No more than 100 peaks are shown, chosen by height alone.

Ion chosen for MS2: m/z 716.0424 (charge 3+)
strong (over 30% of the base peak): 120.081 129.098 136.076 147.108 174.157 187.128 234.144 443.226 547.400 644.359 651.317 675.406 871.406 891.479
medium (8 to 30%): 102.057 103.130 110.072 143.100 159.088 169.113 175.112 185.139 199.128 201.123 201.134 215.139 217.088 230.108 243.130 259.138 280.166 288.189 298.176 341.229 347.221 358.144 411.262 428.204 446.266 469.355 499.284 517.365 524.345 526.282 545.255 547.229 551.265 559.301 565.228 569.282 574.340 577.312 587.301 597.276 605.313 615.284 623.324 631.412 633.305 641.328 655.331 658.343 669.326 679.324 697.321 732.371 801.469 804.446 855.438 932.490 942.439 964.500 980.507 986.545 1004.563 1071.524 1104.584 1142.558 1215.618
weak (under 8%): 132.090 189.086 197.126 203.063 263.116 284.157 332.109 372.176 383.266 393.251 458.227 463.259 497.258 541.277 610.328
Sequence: ISPLLSDETDALSETQVLSK [confident, 99%]
Modifications: none
Calculated monoisotopic mass: 2145.1053 Da
Precursor mass error: +0.1 ppm
Intensity explained: 25%
Cleavages seen: 10 of 19
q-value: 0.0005
Fragment annotation: 234.144: y(2), 675.406: y(6), 804.446: y(7), 891.479: y(8), 1004.563: y(9), 201.123: b(2), 298.176: b(3), 411.262: b(4), 524.345: b(5), 1071.524: b(10), 1142.558: b(11), 215.139: y(4)-NH3++, 986.545: y(9)-H2O, 587.301: y(11)-NH3++, 964.500: y(18)-H2O++, 280.166: b(3)-H2O, 393.251: b(4)-H2O, 383.266: a(4), 332.109: internal SDE, 458.227: internal ETQV, 655.331: internal PLLSDE, 102.057: imm E

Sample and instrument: Enzyme used for proteolysis: trypsin.